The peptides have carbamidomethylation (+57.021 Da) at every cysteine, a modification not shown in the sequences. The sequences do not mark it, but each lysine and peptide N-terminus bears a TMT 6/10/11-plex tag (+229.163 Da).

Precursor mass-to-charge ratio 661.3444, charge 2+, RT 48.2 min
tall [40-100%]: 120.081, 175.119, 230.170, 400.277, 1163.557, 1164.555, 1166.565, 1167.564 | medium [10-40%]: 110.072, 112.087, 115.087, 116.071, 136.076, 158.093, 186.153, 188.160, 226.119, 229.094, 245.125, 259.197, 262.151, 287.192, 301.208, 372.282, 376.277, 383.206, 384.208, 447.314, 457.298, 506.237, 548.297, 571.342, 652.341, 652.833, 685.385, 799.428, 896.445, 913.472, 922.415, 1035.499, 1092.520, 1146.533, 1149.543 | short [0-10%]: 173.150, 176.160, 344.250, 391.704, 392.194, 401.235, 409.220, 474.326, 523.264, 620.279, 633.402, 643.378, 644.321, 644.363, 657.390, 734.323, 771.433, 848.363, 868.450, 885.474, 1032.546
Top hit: GLGNNNNFSR - very high
Mods: only the fixed ones
Molecular formula: C52[13C]4H89N18[15N]O18
Monoisotopic mass: 1320.6738 Da
Precursor mass error: +0.4 ppm
Matched peaks:
112.09 → imm R-NH3
120.08 → imm F
158.09 → y1-NH3
175.12 → y1
229.09 → internal NN
230.17 → intact tag
245.13 → y2-NH3
259.20 → a1
262.15 → y2
287.19 → b1
372.28 → a2
392.19 → y3-NH3
400.28 → b2
409.22 → y3
457.30 → b3
506.24 → y4-NH3
523.26 → y4
571.34 → b4
620.28 → y5-NH3
652.34 → prec-H2O++
652.83 → prec-NH3++
657.39 → a5
685.39 → b5
734.32 → y6-NH3
771.43 → a6
799.43 → b6
848.36 → y7-NH3
885.47 → a7
896.45 → b7-NH3
913.47 → b7
922.42 → y8
1035.50 → y9

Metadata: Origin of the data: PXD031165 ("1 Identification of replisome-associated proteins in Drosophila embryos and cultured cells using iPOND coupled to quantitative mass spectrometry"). The sample was prepared from Drosophila melanogaster. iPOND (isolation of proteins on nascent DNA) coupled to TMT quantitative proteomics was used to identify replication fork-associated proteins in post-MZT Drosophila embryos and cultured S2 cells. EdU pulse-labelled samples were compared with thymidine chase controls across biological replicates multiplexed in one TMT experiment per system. Sample details: extract: iPOND streptavidin pull-down of EdU-labelled nascent chromatin; multiplexed conditions: EdU pulse and thymidine chase replicates. The proteins had been digested by trypsin. Which fragmentation method? HCD.